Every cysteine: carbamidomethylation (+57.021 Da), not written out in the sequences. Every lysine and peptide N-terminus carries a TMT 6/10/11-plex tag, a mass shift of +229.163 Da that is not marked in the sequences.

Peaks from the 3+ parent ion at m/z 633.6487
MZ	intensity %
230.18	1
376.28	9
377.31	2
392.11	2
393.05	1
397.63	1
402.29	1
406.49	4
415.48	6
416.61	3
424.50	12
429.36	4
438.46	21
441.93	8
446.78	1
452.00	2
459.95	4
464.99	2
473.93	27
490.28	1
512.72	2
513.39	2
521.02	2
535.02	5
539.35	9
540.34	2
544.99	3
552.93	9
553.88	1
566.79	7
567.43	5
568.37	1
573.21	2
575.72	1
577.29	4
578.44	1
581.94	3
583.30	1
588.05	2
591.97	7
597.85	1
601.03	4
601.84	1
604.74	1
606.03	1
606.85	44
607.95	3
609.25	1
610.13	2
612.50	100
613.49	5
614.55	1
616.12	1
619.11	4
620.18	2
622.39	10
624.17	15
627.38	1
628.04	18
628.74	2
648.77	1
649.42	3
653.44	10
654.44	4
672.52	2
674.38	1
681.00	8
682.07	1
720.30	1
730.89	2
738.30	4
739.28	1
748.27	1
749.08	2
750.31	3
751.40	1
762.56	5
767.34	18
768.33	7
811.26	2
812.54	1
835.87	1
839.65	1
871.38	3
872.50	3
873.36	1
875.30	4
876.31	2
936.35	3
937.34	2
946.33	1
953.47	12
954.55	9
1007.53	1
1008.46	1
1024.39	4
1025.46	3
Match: EMM[Oxidation]THAWNNYK
Reliability: fair, 80%
Alternative assignments: EM[Oxidation]MTHAWNNYK (speculative, 20%)
Same sequence; the site is what is uncertain.
Observed mass: 1897.924 Da
Explained peaks, assuming the first: 376.28 (y1) | 377.31 (y1 isotope) | 438.46 (b5^2) | 473.93 (b6^2) | 539.35 (y2) | 540.34 (y2 isotope) | 566.79 (b7^2) | 624.17 (b8^2) | 628.04 (parent-18^3) | 653.44 (y3) | 654.44 (y3 isotope) | 681.00 (b9^2) | 738.30 (b4) | 739.28 (b4 isotope) | 767.34 (y4) | 768.33 (y4 isotope) | 875.30 (b5) | 876.31 (b5 isotope) | 953.47 (y5) | 954.55 (y5 isotope)

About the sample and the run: Source species: Mus musculus. The sample: material: liver; strain: Collaborative Cross inbred strains (mixed); mixed: 10 Collaborative Cross mice of both sexes plus pooled reference channel. The protease used was trypsin. The measurements used Orbitrap Fusion Lumos as the mass spectrometer and CID for fragmentation. Fragments were measured at unit resolution, so match them within 0.5 m/z.